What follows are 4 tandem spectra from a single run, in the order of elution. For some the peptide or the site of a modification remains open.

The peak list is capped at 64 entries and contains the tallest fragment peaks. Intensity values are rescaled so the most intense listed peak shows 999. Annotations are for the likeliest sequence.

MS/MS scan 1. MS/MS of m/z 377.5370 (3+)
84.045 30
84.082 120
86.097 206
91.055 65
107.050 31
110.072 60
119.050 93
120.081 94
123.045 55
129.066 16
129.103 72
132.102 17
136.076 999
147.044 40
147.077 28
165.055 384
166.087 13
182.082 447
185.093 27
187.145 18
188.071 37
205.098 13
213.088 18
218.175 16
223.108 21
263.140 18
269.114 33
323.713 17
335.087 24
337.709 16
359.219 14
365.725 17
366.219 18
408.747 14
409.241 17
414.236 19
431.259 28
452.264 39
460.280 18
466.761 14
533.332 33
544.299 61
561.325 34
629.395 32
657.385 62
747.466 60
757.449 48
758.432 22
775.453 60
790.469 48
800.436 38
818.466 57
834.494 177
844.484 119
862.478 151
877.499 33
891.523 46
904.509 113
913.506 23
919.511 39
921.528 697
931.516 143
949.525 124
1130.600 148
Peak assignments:
86.10 immonium L/I
120.08 immonium F
136.08 immonium Y
182.08 y1
269.11 y2
337.71 b5++
460.28 b3
533.33 a4
544.30 b4-NH3
561.33 b4
657.39 b5-NH3
747.47 a6
757.45 b6-H2O
758.43 b6-NH3
775.45 b6
844.48 b7-H2O
921.53 a8
931.52 b8-H2O
949.53 b8
1130.60 precursor
Best hit: RFRTITSSY
Reliability: high, 98%
Error: +1.0 ppm

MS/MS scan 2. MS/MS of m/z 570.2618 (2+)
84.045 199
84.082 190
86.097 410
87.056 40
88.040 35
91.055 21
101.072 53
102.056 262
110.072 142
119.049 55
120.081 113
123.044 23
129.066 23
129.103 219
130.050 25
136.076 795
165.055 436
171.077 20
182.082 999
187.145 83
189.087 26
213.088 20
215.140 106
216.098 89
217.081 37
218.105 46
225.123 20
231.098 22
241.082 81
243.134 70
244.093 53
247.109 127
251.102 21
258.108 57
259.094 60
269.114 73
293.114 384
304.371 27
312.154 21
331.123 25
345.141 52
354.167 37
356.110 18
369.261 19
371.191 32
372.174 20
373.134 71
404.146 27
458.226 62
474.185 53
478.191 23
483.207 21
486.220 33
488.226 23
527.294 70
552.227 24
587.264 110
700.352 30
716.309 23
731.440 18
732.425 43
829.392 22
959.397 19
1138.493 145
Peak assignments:
84.05 immonium E-H2O
86.10 immonium L/I
88.04 immonium D
101.07 immonium Q
102.06 immonium E
136.08 immonium Y
182.08 y1
187.15 a2
189.09 internal TD-CO
215.14 b2
216.10 internal DQ-CO
217.08 internal TD
225.12 internal EL-H2O
231.10 internal EE-CO
241.08 internal EE-H2O
243.13 internal EL
244.09 internal DQ
258.11 internal QE
259.09 internal EE
293.11 y2-H2O
312.15 b3-H2O
345.14 internal TDQ
354.17 internal ELE-H2O
371.19 internal QEL
372.17 internal ELE
373.13 internal DQE
458.23 b4
474.19 internal TDQE
486.22 internal DQEL
587.26 b5
700.35 b6
829.39 b7
Best hit: LTDQELEEY
Reliability: low, 55%
Alternatives: ELQSELEEY [very low, 35%]
More than one sequence is compatible with the scan.

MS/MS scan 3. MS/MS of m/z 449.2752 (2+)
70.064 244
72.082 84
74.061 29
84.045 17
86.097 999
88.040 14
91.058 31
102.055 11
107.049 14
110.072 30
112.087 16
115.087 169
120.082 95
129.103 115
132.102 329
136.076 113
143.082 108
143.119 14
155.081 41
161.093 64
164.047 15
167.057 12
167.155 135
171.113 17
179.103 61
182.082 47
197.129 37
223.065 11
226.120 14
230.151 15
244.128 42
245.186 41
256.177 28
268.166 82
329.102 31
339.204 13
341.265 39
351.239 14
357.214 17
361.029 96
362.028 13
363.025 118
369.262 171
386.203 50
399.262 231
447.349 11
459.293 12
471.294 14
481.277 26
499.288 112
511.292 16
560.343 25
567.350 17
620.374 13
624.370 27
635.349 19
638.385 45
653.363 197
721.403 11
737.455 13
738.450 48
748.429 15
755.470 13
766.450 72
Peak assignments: none
Best hit: unassigned

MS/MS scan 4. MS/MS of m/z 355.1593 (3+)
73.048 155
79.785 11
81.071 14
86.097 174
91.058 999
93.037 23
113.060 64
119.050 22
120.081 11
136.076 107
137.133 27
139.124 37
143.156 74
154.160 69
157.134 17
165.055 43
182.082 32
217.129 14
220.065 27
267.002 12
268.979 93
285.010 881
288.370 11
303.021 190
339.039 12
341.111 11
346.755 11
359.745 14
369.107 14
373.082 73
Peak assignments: none
Best hit: unidentified

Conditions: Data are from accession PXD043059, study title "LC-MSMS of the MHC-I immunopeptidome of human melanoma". The biological material was derived from Homo sapiens. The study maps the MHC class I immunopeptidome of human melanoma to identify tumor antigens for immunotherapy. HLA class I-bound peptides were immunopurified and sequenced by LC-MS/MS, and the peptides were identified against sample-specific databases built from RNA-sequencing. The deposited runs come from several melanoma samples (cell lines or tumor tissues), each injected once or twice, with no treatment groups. The experiment did not involve protease digestion of the sample. Which instrument? orbitrap.